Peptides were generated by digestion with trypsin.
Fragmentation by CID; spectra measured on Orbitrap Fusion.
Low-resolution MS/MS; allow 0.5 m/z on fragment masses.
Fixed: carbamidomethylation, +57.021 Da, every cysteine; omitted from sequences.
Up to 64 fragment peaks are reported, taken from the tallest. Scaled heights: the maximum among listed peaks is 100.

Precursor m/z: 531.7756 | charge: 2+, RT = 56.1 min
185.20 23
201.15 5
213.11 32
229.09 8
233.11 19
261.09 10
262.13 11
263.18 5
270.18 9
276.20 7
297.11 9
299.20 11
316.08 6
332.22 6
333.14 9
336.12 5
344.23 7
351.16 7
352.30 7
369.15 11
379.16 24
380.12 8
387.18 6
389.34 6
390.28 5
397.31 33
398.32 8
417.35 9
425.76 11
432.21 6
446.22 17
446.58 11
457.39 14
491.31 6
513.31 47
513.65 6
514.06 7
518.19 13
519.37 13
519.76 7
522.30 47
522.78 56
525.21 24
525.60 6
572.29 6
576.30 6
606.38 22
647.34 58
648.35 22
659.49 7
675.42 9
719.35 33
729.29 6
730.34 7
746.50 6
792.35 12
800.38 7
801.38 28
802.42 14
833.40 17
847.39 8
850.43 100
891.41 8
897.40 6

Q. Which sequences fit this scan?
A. {"VLMLDTENK": "99%"}

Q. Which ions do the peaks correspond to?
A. [(261.09, "y2"), (491.31, "y4"), (606.38, "y5"), (719.35, "y6"), (850.43, "y7"), (425.76, "y7^2"), (213.11, "b2"), (344.23, "b3"), (457.39, "b4"), (572.29, "b5"), (833.40, "y7-NH3"), (185.20, "a2"), (316.08, "a3"), (522.78, "precursor-H2O^2")]

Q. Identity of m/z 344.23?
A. The ion at m/z 344.23 is b3, corresponding to the first 3 residues (VLM), charge 1+.